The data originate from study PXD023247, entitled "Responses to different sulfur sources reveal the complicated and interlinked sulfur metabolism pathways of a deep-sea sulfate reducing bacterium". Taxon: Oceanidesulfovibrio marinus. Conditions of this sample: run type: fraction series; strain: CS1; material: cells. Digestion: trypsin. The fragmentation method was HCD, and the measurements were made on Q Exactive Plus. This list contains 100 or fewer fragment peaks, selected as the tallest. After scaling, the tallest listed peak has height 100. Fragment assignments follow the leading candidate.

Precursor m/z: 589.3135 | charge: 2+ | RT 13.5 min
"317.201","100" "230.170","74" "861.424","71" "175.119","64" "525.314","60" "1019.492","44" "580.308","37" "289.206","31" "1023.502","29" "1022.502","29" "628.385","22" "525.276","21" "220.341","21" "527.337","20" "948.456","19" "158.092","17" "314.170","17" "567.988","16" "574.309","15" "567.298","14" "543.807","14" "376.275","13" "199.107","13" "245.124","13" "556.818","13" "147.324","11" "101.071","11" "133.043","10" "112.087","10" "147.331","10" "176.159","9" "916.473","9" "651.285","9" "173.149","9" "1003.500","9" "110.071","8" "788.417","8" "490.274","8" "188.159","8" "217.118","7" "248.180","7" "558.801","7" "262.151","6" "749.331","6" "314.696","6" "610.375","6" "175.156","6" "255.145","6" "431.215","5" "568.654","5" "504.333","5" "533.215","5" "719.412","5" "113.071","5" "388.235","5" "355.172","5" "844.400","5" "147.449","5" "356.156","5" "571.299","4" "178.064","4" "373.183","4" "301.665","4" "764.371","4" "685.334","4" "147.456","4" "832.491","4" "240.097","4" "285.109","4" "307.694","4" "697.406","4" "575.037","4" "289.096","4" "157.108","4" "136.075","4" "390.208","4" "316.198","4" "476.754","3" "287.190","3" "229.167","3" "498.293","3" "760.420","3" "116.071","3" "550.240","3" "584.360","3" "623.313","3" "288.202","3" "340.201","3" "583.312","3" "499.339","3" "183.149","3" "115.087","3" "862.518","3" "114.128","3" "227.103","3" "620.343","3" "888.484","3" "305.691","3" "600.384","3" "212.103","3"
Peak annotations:
y1+	175.119
y2+	262.151
y3+	390.208
y4+	550.240
y5+	651.285
y6+	764.371
y7+	861.424
y7++	431.215
b1+	317.201
b3+	527.337
b4+	628.385
b5+	788.417
b6+	916.473
b7+	1003.500
y1-H2O+	157.108
y1-NH3+	158.092
y2-NH3+	245.124
y3-NH3+	373.183
y4-NH3+	533.215
y7-NH3+	844.400
b4-H2O+	610.375
a1+	289.206
a3+	499.339
a5+	760.420
a6+	888.484
precursor-H2O++	580.308
Imm-Q	101.071
Imm-R-NH3	112.087
Imm-C(cam)	133.043
tag ion	230.170
Possible sequences:
  [TMT6plex]-SPLTC[Carbamidomethyl]QSR (99%)
Chemical formula: C45[13C]4H85N14[15N]O16S
Calculated mass: 1176.6124 Da
Intensity explained: 49%
Cleavages seen: 7 of 7
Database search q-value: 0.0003
Protein's organism: Oceanidesulfovibrio marinus
Precursor neutral mass: 1176.612 Da